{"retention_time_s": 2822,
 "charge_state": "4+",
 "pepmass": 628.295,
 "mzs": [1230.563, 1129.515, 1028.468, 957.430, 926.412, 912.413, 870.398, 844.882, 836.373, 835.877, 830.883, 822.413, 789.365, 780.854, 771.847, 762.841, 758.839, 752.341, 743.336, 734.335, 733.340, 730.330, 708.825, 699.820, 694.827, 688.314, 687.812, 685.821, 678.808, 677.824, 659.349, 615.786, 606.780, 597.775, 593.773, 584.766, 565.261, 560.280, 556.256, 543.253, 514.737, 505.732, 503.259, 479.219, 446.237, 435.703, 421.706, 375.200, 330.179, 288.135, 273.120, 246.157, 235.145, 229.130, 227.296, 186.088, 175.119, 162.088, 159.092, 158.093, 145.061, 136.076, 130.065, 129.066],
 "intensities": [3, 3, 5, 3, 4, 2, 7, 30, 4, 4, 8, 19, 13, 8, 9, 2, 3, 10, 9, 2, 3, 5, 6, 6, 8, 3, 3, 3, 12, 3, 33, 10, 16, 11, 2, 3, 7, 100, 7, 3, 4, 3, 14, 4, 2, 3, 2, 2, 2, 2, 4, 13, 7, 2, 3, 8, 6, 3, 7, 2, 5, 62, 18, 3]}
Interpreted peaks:
* 175.119 = y1
* 246.157 = y2
* 375.200 = y3
* 446.237 = y4
* 503.259 = y5
* 560.280 = y6
* 659.349 = y7
* 330.179 = y7++
* 822.413 = y8
* 733.340 = b6
* 870.398 = b7
* 435.703 = b7++
* 957.430 = b8
* 479.219 = b8++
* 1028.468 = b9
* 514.737 = b9++
* 1129.515 = b10
* 565.261 = b10++
* 1230.563 = b11
* 615.786 = b11++
* 708.825 = b12++
* 752.341 = b13++
* 780.854 = b14++
* 844.882 = b15++
* 926.412 = b16++
* 158.093 = y1-NH3
* 229.130 = y2-NH3
* 543.253 = y6-NH3
* 505.732 = b9-H2O++
* 556.256 = b10-H2O++
* 606.780 = b11-H2O++
* 699.820 = b12-H2O++
* 743.336 = b13-H2O++
* 771.847 = b14-H2O++
* 835.877 = b15-H2O++
* 836.373 = b15-NH3++
* 129.066 = int. GA
* 145.061 = int. SG
* 186.088 = int. NA
* 273.120 = int. SGQ
* 288.135 = int. TW
* 136.076 = imm Y
* 159.092 = imm W
Leading candidate: NNYRNAHSATTWSGQYVGGAEAR
Estimated probability: 99%
Chemical formula: C106H156N36O36
Intensity explained: 80%
Bonds covered: 17 of 22
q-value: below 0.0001
Source protein: Streptavidin (P22629)
Order not shown by the fragments: N1-A6

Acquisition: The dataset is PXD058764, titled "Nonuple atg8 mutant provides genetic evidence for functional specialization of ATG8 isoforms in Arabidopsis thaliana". The sample comes from Arabidopsis thaliana. Sample conditions: strain: Col-0; material: seedlings, 7-day-old; extract: streptavidin pull-down of biotinylated proteins, on-bead trypsin digest. Proteins were proteolysed with trypsin. The mass spectrometer used was Orbitrap Exploris 480, with HCD as the fragmentation method.